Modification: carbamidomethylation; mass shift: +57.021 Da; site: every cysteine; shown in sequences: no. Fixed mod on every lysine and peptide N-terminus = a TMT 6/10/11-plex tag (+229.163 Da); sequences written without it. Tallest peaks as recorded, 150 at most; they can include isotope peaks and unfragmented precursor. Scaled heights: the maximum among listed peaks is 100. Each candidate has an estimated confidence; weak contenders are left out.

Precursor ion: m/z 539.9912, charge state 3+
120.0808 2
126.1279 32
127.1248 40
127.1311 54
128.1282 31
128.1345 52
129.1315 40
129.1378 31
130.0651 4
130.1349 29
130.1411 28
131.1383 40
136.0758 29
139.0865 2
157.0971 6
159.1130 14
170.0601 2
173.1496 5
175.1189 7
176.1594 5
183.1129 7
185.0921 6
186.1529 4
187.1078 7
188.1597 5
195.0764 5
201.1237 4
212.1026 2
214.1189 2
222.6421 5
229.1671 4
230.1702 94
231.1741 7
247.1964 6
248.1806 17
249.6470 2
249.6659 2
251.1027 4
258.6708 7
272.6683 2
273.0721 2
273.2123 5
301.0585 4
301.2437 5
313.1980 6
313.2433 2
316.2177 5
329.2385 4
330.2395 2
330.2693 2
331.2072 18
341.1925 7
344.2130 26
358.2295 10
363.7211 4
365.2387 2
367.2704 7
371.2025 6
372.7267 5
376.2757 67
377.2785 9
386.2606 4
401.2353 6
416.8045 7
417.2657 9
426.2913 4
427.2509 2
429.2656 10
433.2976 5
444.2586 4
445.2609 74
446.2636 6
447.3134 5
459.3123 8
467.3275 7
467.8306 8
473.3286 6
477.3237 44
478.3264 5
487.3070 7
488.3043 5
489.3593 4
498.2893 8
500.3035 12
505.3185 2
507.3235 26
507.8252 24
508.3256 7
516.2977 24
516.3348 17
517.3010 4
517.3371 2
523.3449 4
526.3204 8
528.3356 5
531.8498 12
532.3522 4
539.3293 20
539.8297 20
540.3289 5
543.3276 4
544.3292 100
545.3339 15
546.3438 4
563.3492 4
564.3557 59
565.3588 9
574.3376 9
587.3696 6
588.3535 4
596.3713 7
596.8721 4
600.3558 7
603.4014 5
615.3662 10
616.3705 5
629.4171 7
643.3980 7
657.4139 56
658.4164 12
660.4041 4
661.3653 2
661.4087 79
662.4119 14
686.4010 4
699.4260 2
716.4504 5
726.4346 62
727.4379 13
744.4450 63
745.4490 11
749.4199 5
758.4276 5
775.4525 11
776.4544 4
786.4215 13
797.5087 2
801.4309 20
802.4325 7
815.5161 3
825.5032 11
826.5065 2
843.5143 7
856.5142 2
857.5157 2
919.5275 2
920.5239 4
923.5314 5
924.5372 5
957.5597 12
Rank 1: NTVISVNPSTK (99%)
Formula: C65[13C]8H126N16[15N]2O22; Theoretical neutral mass: 1616.9503 Da; Matched intensity: 70%; Cleavages seen: 10 of 10; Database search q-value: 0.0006; From protein: Vascular cell adhesion protein 1 (VCAM1, P19320); Organism: Homo sapiens; Observed mass: 1616.952 Da; Residues whose order the peaks leave open: none
Fragment assignments: 544.33 (b3); 230.17 (intact tag); 661.41 (y4); 445.26 (b2); 376.28 (y1); 744.45 (b5); 726.43 (b5-18); 564.36 (y3); 657.41 (b4); 127.13 (tag reporter); 128.13 (tag reporter); 477.32 (y2); 127.12 (tag reporter); 131.14 (tag reporter); 129.13 (tag reporter); 126.13 (tag reporter); 128.13 (tag reporter); 129.14 (tag reporter); 130.13 (tag reporter); 130.14 (tag reporter); 344.21 (b1); 331.21 (y4(2+)); 516.33 (a3); 545.33 (b3 M+1); 662.41 (y4 M+1); 159.11 (int SV-28); 727.44 (b5-18 M+1); 957.56 (b7); 658.42 (b4 M+1); 745.45 (b5 M+1); 775.45 (y5); 825.50 (b6-18); 417.27 (a2); 377.28 (y1 M+1); 565.36 (y3 M+1); 526.32 (b3-18); 459.31 (y2-18); 183.11 (int TV-18); 231.17 (intact tag M+1); 187.11 (int SV); 629.42 (a4); 843.51 (b6); 643.40 (y4-18); 185.09 (int PS); 446.26 (b2 M+1); 157.10 (int PS-28); 758.43 (y5-17); 316.22 (a1); 478.33 (y2 M+1); 716.45 (a5); 201.12 (int TV); 546.34 (y3-18); 776.45 (y5 M+1); 815.52 (a6); 857.52 (y6-18 M+1); 214.12 (int VN); 517.34 (a3 M+1); 212.10 (int NP); 856.51 (y6-18); 826.51 (b6-18 M+1); 427.25 (b2-18)

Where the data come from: The sample under study is from Homo sapiens. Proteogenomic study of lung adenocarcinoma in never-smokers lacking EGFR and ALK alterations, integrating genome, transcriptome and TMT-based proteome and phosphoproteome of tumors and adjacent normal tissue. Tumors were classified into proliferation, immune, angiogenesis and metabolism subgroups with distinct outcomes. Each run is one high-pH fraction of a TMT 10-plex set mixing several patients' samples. Digest: trypsin. Instrument = Q Exactive; fragmentation = HCD.